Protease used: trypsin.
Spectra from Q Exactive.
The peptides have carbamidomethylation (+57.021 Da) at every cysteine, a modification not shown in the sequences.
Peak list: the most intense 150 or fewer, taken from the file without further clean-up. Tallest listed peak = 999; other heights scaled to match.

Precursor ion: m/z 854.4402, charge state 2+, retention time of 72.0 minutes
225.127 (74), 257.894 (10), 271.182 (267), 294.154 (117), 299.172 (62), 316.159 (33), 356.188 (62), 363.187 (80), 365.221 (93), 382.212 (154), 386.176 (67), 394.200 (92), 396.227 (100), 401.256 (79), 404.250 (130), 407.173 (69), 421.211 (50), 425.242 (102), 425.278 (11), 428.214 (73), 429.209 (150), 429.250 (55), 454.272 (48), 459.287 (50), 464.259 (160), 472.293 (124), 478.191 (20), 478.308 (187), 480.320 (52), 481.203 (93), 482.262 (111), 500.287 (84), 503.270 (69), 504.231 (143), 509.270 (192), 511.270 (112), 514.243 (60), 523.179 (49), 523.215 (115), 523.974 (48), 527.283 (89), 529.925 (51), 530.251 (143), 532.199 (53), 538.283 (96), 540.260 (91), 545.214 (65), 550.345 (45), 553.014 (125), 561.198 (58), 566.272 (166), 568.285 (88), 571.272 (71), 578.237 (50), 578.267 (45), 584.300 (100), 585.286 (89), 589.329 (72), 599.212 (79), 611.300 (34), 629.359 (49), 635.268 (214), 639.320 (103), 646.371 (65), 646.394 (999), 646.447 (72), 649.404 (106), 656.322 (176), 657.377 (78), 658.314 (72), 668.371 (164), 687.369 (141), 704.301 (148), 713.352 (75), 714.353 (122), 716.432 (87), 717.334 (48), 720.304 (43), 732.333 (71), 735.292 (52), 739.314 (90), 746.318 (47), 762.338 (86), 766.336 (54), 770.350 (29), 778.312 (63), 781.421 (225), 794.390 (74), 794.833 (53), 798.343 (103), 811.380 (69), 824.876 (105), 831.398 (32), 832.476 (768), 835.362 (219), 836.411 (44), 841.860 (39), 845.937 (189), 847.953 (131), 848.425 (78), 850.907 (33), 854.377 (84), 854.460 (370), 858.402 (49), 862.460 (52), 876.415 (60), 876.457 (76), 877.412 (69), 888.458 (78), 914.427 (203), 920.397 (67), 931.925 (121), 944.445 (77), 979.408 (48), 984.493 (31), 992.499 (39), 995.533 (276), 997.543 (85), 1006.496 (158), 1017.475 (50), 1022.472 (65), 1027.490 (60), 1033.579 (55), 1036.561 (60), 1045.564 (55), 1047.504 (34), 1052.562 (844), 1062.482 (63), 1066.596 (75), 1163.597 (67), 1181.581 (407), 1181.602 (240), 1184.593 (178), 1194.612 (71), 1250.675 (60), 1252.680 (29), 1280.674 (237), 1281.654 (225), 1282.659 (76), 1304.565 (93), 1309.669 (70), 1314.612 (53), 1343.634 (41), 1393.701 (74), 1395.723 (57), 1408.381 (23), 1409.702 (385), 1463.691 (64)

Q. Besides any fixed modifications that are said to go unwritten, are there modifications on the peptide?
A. Negative.

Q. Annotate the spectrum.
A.
m/z 646.394: y6
m/z 1052.562: y9
m/z 832.476: y7
m/z 1409.702: y12
m/z 995.533: y8
m/z 1181.602: y10
m/z 1280.674: y11
m/z 509.270: b6-H2O
m/z 845.937: parent-NH3^2+
m/z 478.308: y4
m/z 656.322: b7
m/z 365.221: y3
m/z 527.283: b6
m/z 500.287: internal PALFA
m/z 713.352: b8
m/z 428.214: b5
m/z 407.173: internal GYW
m/z 1163.597: y10-H2O
m/z 1062.482: b10
m/z 299.172: b4
m/z 876.415: b9
m/z 429.250: internal PALF
m/z 629.359: y6-NH3
m/z 858.402: b9-H2O

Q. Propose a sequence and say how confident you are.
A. {"AAGVEVEGYWPALFAK": 0.99}

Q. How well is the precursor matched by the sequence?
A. The error is -0.6 ppm, given a calculated m/z of 854.4407.

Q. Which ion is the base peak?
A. m/z 646.394 is identified as y6, representing the last 6 residues (PALFAK), charge 1+.